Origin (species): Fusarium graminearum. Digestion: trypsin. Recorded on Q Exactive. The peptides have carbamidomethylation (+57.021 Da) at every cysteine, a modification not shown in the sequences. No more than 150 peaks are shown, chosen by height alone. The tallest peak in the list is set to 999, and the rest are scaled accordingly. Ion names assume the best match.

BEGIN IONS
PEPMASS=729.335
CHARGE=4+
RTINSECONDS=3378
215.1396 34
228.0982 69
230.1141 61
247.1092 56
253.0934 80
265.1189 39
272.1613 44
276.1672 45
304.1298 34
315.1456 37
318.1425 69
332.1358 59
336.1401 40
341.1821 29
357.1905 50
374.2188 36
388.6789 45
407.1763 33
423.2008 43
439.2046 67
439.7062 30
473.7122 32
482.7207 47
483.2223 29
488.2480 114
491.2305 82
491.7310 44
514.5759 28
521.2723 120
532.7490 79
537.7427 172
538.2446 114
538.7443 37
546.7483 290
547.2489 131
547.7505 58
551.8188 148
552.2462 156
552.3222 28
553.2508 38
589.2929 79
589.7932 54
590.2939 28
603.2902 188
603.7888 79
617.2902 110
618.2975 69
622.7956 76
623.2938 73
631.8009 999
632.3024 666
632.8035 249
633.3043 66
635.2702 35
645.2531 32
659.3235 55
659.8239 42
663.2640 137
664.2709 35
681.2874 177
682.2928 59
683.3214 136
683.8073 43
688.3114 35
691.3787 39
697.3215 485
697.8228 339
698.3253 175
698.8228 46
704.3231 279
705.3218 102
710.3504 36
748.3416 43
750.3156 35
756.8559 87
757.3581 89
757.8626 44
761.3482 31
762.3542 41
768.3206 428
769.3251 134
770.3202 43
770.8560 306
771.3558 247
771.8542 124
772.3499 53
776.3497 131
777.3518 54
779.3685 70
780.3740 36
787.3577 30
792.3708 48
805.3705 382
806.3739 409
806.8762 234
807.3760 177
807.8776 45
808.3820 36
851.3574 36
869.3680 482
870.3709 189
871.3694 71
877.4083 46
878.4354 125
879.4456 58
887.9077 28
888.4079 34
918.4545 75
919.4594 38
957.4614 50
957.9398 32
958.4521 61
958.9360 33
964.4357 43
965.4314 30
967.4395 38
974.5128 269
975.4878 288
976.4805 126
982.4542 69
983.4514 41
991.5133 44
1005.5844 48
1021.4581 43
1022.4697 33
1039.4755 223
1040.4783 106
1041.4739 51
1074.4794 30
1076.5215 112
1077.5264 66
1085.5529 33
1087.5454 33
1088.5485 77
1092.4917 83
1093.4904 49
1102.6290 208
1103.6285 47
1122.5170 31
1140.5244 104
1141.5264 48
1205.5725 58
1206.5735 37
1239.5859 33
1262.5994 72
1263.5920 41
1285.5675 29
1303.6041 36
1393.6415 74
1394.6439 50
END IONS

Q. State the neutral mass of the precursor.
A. M = (m/z − 1.00728) × 4 = 2913.311 Da.

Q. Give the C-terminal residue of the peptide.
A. Arginine (R).

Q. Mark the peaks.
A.
- internal IT, 215.1396
- internal YT-H2O, 247.1092
- b2+, 253.0934
- internal YT, 265.1189
- internal TGL, 272.1613
- y2+, 276.1672
- b5++, 332.1358
- internal GMF, 336.1401
- b6++, 388.6789
- internal GMFA, 407.1763
- y3+, 423.2008
- b7++, 439.2046
- b7++ iso1, 439.7062
- b8-H2O++, 473.7122
- b8++, 482.7207
- internal FAYT, 483.2223
- y4-CH4SO+, 488.2480
- b9-H2O++, 537.7427
- b9-H2O++ iso1, 538.2446
- b9-H2O++ iso2, 538.7443
- b9++, 546.7483
- b9++ iso1, 547.2489
- b9++ iso2, 547.7505
- y4+, 552.2462
- y4+ iso1, 553.2508
- b10++, 603.2902
- b10++ iso1, 603.7888
- y5-CH4SO+, 617.2902
- y5-CH4SO+ iso1, 618.2975
- b11-H2O++, 622.7956
- b11-H2O++ iso1, 623.2938
- b11++, 631.8009
- b11++ iso1, 632.3024
- b11++ iso2, 632.8035
- b11++ iso3, 633.3043
- a5+, 635.2702
- b5-H2O+, 645.2531
- b5+, 663.2640
- b5+ iso1, 664.2709
- y5+, 681.2874
- y5+ iso1, 682.2928
- b12-H2O++, 688.3114
- b12++, 697.3215
- b12++ iso1, 697.8228
- b12++ iso2, 698.3253
- b12++ iso3, 698.8228
- y6-CH4SO+, 704.3231
- y6-CH4SO+ iso1, 705.3218
- y6-H2O+, 750.3156
- y13++, 761.3482
- y6+, 768.3206
- y6+ iso1, 769.3251
- b13++, 770.8560
- b13++ iso1, 771.3558
- b13++ iso2, 771.8542
- b13++ iso3, 772.3499
- b6+, 776.3497
- b6+ iso1, 777.3518
- y7-CH4SO+, 805.3705
- b14++, 806.3739
- b14++ iso1, 806.8762
- b14++ iso2, 807.3760
- b14++ iso3, 807.8776
- y7-H2O+, 851.3574
- y7+, 869.3680
- y7+ iso1, 870.3709
- y7+ iso2, 871.3694
- b15++, 887.9077
- b15++ iso1, 888.4079
- y8-CH4SO+, 918.4545
- y8-CH4SO+ iso1, 919.4594
- b17-H2O++, 957.9398
- b8+, 964.4357
- b8+ iso1, 965.4314
- y17-NH3++, 967.4395
- y8+, 982.4542
- y8+ iso1, 983.4514
- y9-H2O+, 1021.4581
- y9-H2O+ iso1, 1022.4697
- y9+, 1039.4755
- y9+ iso1, 1040.4783
- y9+ iso2, 1041.4739
- b9-H2O+, 1074.4794
- y10-CH4SO+, 1076.5215
- y10-CH4SO+ iso1, 1077.5264
- b9+, 1092.4917
- b9+ iso1, 1093.4904
- y10-H2O+, 1122.5170
- y10+, 1140.5244
- y10+ iso1, 1141.5264
- b10+, 1205.5725
- b10+ iso1, 1206.5735
- y11-CH4SO+, 1239.5859
- b11+, 1262.5994
- b11+ iso1, 1263.5920
- y11-H2O+, 1285.5675
- b12+, 1393.6415
- b12+ iso1, 1394.6439

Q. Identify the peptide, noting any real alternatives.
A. HDWSHITSQIGMFAYTGLTSEEM[Oxidation]TR
Estimated confidence: 0.99
Lower-ranked matches: none in contention

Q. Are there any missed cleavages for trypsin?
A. Missed sites: 0.